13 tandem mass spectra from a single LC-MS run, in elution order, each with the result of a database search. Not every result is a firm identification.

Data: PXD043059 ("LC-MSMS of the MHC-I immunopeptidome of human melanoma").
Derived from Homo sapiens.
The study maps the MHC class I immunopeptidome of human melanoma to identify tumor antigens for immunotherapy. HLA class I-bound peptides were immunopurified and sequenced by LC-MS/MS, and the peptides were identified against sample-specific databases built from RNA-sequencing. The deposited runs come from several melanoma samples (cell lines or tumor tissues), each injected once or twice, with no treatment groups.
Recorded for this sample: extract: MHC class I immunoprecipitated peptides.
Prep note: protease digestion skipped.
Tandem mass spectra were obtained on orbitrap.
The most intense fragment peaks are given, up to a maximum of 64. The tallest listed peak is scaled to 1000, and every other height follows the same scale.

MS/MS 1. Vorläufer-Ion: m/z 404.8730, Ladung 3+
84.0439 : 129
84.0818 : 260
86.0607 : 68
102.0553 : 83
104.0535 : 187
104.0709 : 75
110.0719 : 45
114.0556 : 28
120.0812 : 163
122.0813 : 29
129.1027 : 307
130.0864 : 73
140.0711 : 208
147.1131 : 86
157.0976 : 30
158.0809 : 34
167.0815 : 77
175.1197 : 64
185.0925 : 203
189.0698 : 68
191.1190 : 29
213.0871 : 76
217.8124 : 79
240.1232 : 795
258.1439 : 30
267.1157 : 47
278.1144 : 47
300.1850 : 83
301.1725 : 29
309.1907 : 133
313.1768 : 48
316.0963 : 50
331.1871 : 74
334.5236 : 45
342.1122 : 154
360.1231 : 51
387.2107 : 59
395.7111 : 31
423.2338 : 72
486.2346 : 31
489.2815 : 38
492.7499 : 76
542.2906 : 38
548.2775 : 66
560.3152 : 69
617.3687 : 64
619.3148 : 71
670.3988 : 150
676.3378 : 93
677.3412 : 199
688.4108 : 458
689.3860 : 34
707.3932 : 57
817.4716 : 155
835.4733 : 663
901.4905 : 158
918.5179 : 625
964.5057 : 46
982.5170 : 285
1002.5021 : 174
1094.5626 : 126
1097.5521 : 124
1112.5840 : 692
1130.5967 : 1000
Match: ETM(+15.99)FAGRKEK
Reliability: confident, 98%
Identified fragments: 84.04 [immonium E-H2O], 84.08 [immonium K-NH3], 102.06 [a1], 104.05 [immonium M], 120.08 [immonium F], 129.10 [y1-H2O], 130.09 [y1-NH3], 147.11 [y1], 213.09 [b2-H2O], 258.14 [y2-H2O], 300.19 [y5-H2O^2], 309.19 [y5^2], 360.12 [b3-H2O], 542.29 [y9^2], 617.37 [y5], 670.40 [y6-H2O], 688.41 [y6], 817.47 [y7-H2O], 835.47 [y7], 918.52 [y8-CH4SO], 964.51 [y8-H2O], 982.52 [y8], 1002.50 [b9-CH4SO]

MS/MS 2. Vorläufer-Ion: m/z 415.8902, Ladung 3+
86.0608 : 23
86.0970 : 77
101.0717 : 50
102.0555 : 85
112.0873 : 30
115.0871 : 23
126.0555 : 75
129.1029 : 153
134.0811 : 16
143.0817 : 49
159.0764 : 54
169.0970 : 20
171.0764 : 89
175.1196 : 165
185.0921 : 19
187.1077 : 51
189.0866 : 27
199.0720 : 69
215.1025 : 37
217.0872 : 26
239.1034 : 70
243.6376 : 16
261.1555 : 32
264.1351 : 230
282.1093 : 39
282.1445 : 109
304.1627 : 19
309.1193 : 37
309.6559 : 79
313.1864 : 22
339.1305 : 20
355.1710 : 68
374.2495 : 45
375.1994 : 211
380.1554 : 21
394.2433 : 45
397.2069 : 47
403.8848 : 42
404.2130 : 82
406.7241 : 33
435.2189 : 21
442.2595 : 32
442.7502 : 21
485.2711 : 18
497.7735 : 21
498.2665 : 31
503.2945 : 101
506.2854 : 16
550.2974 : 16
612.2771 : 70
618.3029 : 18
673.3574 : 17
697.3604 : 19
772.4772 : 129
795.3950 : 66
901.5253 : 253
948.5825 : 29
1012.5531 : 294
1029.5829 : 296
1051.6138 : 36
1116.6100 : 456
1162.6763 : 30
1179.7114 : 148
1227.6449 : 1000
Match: ESQERIKAER
Reliability: confident, 99%
Identified fragments: 86.10 [immonium L/I], 101.07 [immonium Q], 102.06 [a1], 112.09 [immonium R-NH3], 175.12 [y1], 189.09 [a2], 199.07 [b2-H2O], 243.64 [y4-NH3^2], 304.16 [y2], 375.20 [y3], 442.26 [y7-H2O^2], 442.75 [y7-NH3^2], 503.29 [y4], 506.29 [y8-H2O^2], 550.30 [y9-NH3^2], 612.28 [b5-H2O], 772.48 [y6], 901.53 [y7], 1012.55 [y8-NH3], 1029.58 [y8], 1116.61 [y9]

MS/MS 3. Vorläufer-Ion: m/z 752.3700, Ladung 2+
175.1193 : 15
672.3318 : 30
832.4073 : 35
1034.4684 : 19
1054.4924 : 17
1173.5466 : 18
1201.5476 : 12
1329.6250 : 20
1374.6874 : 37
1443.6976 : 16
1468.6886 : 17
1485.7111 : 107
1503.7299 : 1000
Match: no confident match

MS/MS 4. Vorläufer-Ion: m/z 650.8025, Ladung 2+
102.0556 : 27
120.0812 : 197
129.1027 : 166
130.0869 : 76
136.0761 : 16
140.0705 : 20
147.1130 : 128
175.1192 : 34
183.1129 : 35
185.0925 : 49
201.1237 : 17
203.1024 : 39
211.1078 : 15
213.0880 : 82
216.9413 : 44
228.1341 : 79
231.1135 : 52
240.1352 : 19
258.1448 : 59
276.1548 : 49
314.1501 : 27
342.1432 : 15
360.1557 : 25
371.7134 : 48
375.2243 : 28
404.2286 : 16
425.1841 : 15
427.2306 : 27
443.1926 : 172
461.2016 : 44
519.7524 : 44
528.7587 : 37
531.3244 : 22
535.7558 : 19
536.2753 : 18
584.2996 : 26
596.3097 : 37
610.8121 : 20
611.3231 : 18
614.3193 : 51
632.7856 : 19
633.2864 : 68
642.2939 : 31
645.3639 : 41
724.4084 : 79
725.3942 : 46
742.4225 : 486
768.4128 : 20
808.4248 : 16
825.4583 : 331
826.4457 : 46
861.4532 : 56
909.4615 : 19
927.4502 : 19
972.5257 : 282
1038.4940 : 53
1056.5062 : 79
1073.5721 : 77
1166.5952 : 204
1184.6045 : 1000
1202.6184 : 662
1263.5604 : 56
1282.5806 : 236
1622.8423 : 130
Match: no confident match

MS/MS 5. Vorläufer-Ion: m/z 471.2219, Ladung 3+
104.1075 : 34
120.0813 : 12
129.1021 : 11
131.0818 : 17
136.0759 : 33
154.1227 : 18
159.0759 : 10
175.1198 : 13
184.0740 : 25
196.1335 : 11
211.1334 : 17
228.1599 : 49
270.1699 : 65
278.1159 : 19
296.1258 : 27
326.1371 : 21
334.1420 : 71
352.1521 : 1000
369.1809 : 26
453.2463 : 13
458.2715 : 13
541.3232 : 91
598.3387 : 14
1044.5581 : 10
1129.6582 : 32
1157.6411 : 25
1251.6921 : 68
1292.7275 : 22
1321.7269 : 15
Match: none found

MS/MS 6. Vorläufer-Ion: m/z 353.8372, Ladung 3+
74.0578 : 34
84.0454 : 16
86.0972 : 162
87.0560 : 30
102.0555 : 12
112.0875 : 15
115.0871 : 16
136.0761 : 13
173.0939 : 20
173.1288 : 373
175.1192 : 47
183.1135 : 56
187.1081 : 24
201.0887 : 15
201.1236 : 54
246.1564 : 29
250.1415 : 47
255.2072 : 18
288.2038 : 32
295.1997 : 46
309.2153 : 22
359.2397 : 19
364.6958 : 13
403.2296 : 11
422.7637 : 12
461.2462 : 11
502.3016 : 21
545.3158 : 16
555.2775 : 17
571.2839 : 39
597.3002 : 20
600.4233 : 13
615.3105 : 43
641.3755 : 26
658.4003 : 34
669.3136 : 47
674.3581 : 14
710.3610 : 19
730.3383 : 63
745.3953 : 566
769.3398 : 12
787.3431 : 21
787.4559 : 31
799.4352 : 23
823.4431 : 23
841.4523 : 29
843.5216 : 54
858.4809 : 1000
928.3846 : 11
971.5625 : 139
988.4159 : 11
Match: unidentified

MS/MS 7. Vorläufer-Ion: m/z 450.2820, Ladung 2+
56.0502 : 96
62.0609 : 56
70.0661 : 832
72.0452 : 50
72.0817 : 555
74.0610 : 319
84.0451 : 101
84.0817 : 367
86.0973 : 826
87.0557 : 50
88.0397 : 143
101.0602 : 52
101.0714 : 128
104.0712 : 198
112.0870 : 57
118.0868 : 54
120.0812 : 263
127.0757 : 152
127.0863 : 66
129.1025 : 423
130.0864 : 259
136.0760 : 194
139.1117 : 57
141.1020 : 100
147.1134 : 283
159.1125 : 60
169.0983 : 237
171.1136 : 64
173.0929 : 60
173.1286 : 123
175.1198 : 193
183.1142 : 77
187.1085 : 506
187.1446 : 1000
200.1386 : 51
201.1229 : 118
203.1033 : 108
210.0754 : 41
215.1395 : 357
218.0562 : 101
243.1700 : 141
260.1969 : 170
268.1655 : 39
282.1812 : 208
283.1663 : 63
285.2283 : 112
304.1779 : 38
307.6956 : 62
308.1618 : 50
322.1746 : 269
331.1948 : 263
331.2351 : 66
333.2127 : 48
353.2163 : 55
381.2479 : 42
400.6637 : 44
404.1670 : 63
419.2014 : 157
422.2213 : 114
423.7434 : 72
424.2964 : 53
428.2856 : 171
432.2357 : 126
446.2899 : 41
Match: unassigned

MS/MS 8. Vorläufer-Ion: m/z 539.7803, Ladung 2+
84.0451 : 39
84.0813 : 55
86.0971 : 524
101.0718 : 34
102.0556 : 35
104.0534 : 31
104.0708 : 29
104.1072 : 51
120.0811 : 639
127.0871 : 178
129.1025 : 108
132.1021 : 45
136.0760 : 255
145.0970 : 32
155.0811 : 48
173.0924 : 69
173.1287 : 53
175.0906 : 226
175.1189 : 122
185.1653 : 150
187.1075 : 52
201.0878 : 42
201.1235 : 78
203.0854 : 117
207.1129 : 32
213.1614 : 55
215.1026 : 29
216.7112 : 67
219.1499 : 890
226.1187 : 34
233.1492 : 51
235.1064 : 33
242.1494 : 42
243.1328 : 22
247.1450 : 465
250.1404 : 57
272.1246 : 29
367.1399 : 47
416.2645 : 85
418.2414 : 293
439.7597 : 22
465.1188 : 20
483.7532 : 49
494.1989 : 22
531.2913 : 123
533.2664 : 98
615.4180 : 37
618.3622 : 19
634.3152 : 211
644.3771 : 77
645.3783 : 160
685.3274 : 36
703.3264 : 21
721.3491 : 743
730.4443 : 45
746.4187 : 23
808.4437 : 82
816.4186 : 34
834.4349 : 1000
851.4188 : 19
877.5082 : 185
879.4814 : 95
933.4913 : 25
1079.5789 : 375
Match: EAAYLDLQR
Reliability: likely, 65%
Identified fragments: 84.05 [immonium E-H2O], 86.10 [immonium L/I], 101.07 [immonium Q], 102.06 [a1], 136.08 [immonium Y], 173.09 [a2], 175.12 [y1], 201.09 [b2], 272.12 [b3], 416.26 [y3], 531.29 [y4], 644.38 [y5]

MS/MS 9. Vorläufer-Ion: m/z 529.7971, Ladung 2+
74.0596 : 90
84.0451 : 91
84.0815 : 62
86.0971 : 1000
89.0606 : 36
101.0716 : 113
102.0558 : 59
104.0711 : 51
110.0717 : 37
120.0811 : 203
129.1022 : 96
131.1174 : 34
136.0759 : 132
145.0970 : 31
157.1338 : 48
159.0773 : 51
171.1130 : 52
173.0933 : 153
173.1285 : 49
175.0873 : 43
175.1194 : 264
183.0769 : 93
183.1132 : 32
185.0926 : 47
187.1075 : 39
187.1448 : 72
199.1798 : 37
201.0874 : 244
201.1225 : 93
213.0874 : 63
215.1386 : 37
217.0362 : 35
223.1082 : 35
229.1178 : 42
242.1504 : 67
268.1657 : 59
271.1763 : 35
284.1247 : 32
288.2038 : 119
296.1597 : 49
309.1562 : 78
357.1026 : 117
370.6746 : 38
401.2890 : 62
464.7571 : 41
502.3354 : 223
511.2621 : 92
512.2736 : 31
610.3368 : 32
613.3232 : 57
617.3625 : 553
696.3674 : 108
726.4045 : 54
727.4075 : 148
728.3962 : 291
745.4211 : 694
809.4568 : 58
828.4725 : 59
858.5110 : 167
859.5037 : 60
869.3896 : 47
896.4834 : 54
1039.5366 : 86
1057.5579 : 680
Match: EAIQDTILR
Reliability: confident, 99%
Identified fragments: 74.06 [immonium T], 84.05 [immonium E-H2O], 86.10 [immonium L/I], 101.07 [immonium Q], 102.06 [a1], 173.09 [a2], 175.12 [y1], 183.08 [b2-H2O], 187.14 [TI-CO internal], 201.09 [b2], 215.14 [TI internal], 242.15 [IQ internal], 271.18 [y2-NH3], 288.20 [y2], 296.16 [b3-H2O], 401.29 [y3], 502.34 [y4], 617.36 [y5], 727.41 [y6-H2O], 728.40 [y6-NH3], 745.42 [y6], 858.51 [y7]

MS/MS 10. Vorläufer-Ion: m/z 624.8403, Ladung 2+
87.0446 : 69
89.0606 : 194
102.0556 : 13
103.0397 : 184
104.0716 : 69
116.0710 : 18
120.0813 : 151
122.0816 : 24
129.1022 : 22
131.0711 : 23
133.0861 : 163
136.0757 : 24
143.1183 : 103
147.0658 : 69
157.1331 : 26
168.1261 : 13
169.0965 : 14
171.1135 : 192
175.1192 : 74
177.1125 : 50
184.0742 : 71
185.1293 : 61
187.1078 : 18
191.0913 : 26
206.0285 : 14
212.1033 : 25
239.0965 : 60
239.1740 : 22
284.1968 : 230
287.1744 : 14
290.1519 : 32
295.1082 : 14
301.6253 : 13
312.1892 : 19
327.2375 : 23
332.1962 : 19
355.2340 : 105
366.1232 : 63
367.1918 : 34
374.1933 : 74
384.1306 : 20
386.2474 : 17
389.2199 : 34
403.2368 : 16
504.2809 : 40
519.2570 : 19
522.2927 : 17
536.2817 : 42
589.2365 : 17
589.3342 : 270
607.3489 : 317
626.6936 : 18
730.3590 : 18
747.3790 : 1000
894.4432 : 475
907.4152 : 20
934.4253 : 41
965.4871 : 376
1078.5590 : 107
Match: AVIAFPNPYTR
Reliability: probable, 95%
Identified fragments: 120.08 [immonium F], 136.08 [immonium Y], 143.12 [a2], 157.13 [IA-CO internal], 171.11 [b2], 175.12 [y1], 185.13 [IA internal], 212.10 [PN internal], 284.20 [b3], 327.24 [a4], 332.20 [IAF internal], 355.23 [b4], 374.19 [y6^2], 519.26 [y4-NH3], 536.28 [y4], 730.36 [y6-NH3], 747.38 [y6], 894.44 [y7], 965.49 [y8], 1078.56 [y9]

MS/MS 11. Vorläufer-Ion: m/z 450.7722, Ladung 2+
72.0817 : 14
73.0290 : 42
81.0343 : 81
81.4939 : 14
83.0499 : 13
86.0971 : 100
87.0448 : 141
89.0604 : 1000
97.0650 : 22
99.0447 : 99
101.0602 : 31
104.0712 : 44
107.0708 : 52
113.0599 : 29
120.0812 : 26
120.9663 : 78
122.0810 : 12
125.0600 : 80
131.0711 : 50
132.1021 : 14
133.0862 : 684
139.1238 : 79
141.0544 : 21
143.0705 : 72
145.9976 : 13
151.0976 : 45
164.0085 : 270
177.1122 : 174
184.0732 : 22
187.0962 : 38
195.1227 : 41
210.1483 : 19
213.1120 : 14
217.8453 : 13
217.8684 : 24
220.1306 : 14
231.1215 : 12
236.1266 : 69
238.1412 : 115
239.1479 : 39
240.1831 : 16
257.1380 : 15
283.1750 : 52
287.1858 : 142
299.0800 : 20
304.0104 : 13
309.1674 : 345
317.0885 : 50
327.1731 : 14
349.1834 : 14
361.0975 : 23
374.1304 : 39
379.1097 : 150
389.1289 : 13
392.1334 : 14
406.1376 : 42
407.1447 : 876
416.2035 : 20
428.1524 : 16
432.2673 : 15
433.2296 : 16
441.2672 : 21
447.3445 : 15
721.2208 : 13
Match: unidentified

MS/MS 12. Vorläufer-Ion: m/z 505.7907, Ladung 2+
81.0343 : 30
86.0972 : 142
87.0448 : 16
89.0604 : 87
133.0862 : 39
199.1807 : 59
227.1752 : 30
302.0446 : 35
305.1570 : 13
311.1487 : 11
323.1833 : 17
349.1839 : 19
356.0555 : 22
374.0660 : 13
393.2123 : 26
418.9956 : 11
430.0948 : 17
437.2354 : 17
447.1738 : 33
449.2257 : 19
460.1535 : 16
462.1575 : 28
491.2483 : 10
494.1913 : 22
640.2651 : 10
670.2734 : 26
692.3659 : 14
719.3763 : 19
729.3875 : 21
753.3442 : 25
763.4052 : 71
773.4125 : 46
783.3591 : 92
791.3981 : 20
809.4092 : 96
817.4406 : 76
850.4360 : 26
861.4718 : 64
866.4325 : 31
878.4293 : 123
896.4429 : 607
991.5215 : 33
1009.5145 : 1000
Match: no peptide assigned

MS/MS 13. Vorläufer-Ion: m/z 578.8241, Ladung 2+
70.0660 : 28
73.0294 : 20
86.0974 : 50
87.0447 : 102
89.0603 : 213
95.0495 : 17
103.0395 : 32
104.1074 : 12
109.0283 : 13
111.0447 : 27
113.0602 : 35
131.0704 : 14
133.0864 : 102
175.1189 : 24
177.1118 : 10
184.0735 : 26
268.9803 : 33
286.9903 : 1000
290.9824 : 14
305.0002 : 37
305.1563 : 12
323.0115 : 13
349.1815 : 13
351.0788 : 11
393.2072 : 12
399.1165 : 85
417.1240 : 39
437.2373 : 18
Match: no reliable match